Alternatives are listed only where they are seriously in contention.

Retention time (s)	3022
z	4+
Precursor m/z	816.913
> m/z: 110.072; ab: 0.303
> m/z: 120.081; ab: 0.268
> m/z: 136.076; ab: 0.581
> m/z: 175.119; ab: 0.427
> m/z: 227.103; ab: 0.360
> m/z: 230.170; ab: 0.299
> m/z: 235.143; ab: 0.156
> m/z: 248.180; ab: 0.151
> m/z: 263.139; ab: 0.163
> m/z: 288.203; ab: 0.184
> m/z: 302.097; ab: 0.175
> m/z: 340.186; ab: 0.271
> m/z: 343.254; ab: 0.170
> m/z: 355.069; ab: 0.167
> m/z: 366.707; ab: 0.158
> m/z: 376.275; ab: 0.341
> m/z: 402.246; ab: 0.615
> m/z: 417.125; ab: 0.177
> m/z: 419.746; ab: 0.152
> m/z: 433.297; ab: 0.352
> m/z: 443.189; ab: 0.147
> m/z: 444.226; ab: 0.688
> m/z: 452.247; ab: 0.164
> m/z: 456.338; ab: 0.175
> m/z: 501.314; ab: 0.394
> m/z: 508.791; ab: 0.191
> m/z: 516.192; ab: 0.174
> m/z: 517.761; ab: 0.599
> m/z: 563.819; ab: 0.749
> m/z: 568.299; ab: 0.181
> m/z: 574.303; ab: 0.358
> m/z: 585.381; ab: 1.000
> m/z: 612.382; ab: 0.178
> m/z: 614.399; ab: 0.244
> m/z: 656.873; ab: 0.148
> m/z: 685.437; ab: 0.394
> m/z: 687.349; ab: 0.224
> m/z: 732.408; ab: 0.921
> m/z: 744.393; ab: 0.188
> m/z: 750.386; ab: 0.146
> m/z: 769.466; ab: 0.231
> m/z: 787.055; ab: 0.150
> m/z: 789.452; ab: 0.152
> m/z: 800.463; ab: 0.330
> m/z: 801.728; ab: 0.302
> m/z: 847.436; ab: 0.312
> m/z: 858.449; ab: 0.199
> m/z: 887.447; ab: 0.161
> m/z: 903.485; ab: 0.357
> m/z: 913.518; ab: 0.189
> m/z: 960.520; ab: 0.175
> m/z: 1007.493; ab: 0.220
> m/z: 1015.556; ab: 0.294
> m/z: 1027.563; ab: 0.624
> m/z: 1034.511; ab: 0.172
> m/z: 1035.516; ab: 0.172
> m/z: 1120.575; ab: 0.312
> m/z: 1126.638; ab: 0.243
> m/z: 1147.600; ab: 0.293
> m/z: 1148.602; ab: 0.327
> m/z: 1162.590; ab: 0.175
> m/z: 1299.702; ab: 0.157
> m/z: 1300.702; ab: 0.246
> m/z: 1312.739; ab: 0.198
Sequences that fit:
1. (+229.16)-LIEPSSGNVYVDGEDVAQM(+15.99)SQDALVNLR - near certain
Chemical formula: C136[13C]4H227N36[15N]O50S
Explained intensity: 39%
Bonds covered: 16 of 27
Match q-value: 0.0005
Order taken from the database: P4-S5, S6-G7, Y10-Q18, S20-Q21
Ions assigned:
585.381  b3
1027.563  b8
402.246  y3
136.076  imm(Y)
175.119  y1
685.437  y6
501.314  y4
800.463  y7
230.170  cleaved tag
1015.556  y9
340.186  int. IEP
614.399  y5
1126.638  b9
769.466  b5
913.518  b7
288.203  y2
417.125  int. DGED
1162.590  y10
456.338  b2
302.097  int. DGE
343.254  b1
443.189  int. PSSGN

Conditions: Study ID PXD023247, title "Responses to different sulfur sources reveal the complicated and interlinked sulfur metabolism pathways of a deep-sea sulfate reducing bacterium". Taxonomy: Oceanidesulfovibrio marinus. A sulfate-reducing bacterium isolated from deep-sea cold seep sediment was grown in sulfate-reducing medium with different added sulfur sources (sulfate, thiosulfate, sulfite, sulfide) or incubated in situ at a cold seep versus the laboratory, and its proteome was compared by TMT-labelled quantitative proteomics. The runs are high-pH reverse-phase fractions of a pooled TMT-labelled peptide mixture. The peptides come from proteins digested with trypsin. Spectra were acquired by HCD fragmentation; the instrument was Q Exactive Plus.